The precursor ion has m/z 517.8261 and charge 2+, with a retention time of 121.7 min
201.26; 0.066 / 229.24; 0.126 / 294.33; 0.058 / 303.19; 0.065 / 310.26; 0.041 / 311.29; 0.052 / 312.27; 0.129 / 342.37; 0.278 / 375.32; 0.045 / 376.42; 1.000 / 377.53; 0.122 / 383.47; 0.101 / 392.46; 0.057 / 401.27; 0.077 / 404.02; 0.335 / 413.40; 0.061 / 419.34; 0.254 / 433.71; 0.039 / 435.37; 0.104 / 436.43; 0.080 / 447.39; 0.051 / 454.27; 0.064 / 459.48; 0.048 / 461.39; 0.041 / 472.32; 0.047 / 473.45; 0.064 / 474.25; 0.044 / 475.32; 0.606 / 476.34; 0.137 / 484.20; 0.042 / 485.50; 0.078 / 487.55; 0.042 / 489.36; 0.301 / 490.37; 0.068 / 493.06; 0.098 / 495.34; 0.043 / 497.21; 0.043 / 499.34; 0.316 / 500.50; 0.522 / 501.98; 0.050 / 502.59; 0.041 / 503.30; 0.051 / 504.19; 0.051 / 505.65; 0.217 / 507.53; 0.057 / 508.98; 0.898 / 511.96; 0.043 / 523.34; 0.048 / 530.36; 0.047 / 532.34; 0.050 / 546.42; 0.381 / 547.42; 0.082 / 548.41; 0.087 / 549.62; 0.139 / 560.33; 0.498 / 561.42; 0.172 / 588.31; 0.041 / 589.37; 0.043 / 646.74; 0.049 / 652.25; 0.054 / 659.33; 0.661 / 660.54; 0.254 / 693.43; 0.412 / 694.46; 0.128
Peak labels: 376.42: y1 +K(tmt), 489.36: y2 +I, 560.33: y3 +A, 404.02: y5++ +FV, 229.24: b2 +EV, 475.32: b4 +FV, 546.42: b5 +A, 201.26: a2, 659.33: b6 or y4, 508.98: precursor-H2O++, 377.53: y1 iso1, 476.34: b4 iso1, 490.37: y2 iso1, 547.42: b5 iso1, 561.42: y3 iso1
Interpretation: EVFVAIK(tmt) (prob. 0.85)
Precursor mass error: +0.2 ppm | Measured neutral mass: 1033.638 Da

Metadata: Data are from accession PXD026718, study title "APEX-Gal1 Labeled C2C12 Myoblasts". The sample analysed here came from Mus musculus. Lysate methanol-precipitated, dissolved in urea, reduced with TCEP, alkylated with iodoacetamide, biotinylated proteins enriched on streptavidin beads, trypsin digested, TMT labeled and pooled; EASY PepMap RSLC C18 nanoLC on Orbitrap Fusion Tribrid. Proteins were proteolysed with trypsin. The peptide ions were fragmented by CID; the mass spectrometer was Orbitrap Fusion. Low-resolution MS/MS; allow 0.5 m/z on fragment masses.